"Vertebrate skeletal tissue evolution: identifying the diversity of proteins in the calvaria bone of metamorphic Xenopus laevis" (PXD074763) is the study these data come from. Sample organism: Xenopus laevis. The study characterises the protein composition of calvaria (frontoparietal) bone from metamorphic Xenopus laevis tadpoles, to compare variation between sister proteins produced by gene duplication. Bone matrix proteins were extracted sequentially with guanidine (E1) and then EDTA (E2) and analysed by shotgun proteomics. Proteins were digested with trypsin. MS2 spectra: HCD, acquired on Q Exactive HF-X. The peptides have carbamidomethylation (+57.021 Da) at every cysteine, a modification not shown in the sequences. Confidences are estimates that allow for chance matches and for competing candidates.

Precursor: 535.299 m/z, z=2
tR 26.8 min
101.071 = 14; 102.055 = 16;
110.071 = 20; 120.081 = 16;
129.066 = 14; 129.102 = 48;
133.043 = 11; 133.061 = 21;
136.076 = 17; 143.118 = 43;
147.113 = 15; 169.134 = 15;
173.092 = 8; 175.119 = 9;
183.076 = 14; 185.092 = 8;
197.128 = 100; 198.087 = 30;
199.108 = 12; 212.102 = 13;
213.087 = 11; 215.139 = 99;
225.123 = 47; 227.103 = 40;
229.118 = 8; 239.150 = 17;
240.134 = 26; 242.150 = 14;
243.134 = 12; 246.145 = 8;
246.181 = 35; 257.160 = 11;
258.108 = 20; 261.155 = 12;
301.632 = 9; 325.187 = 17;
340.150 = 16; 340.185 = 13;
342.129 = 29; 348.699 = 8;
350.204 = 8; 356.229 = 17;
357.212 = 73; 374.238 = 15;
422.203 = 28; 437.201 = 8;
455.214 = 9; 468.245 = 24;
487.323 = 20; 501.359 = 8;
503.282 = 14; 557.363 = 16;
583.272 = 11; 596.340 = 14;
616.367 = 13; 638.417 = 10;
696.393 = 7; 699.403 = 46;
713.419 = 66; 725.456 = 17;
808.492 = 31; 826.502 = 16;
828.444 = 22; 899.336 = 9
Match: EAGIPVIENK (prob. 0.90)
Molecular formula: C47H80N12O16 | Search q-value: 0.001 | Measured neutral mass: 1068.583 Da | Residues the ladder does not order: E1-G3, I7-E8
Annotated peaks:
147.113 → y1
261.155 → y2
503.282 → y4
699.403 → y6
350.204 → y6^2
258.108 → b3
468.245 → b5
129.102 → y1-H2O
183.076 → b2-H2O
102.055 → a1
173.092 → a2